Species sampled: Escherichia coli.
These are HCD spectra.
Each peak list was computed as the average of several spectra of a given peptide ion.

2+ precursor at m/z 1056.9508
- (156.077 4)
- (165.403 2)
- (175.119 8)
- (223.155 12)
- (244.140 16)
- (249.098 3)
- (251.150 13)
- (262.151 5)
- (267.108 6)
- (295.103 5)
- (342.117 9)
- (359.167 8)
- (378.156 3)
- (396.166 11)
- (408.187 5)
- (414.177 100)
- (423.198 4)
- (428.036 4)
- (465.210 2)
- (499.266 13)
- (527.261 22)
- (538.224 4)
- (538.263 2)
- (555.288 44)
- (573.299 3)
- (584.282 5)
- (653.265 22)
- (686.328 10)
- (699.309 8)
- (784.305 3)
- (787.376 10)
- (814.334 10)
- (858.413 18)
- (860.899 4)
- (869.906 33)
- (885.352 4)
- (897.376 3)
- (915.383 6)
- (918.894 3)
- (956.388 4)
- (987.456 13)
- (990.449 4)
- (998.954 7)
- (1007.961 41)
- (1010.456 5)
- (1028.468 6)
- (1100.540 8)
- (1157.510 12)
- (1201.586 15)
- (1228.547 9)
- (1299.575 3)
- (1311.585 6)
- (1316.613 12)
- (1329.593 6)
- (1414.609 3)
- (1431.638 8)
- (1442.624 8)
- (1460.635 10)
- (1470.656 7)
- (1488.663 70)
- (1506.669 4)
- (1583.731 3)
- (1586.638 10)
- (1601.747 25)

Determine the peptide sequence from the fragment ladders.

The precursor, m/z 1056.9508 with charge state 2+, has neutral mass 2111.887 Da.

The y ions, taken from the C-terminus, build up from water plus a proton (19.018):
y1 175.119: +156.101 = R
y2 342.117: +166.998 = S(+79.97)
y ion 653.265: +311.148 = a gap, not read here
y ion 784.305: +131.040 = M
y ion 885.352: +101.047 = T
y ion 956.388: +71.036 = A
y ion 1299.575: +343.187 = a gap, not read here
y ion 1586.638: +287.063 = a gap, not read here
Final y -> MH+: 526.26 = a gap, not read here

Series: b; read from: N-terminus; start: a proton (1.007):
b ion 414.177: +413.170 = a gap, not read here
b ion 527.261: +113.084 = L/I
b ion 584.282: +57.021 = G
b ion 699.309: +115.027 = D
b ion 814.334: +115.025 = D
b ion 915.383: +101.049 = T
b ion 1028.468: +113.085 = L/I
b ion 1157.510: +129.042 = E
b ion 1228.547: +71.037 = A
b ion 1329.593: +101.046 = T
b ion 1460.635: +131.042 = M

Partial sequence: [413.170 Da]LGDDTLEATM[311.148 Da]S(ph)R. Each L may be isoleucine.

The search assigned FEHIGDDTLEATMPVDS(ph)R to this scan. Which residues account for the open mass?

413.170: FEH, 413.170 by calculation
311.148: PVD, 311.148 by calculation
Its calculated mass is 2111.887 Da, and the precursor gives 2111.887.

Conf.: 99%
Identified fragments: {"175.119": "y1", "342.117": "y2", "653.265": "y5", "784.305": "y6", "885.352": "y7", "956.388": "y8", "1299.575": "y11", "1586.638": "y14", "918.894": "y16++", "414.177": "b3", "527.261": "b4", "584.282": "b5", "699.309": "b6", "814.334": "b7", "915.383": "b8", "1028.468": "b9", "1157.510": "b10", "1228.547": "b11", "1329.593": "b12", "1460.635": "b13", "244.140": "y2-H3PO4", "359.167": "y3-H3PO4", "555.288": "y5-H3PO4", "686.328": "y6-H3PO4", "787.376": "y7-H3PO4", "858.413": "y8-H3PO4", "987.456": "y9-H3PO4", "1100.540": "y10-H3PO4", "1201.586": "y11-H3PO4", "1316.613": "y12-H3PO4", "1431.638": "y13-H3PO4", "1488.663": "y14-H3PO4", "1601.747": "y15-H3PO4", "869.906": "y16-H3PO4++", "396.166": "b3-H2O", "897.376": "b8-H2O", "1010.456": "b9-H2O", "1311.585": "b12-H2O", "1442.624": "b13-H2O", "499.266": "a4", "1007.961": "precursor-H3PO4++", "223.155": "int HI-CO", "249.098": "int EH-H2O", "251.150": "int HI", "267.108": "int EH", "423.198": "int HIGD"}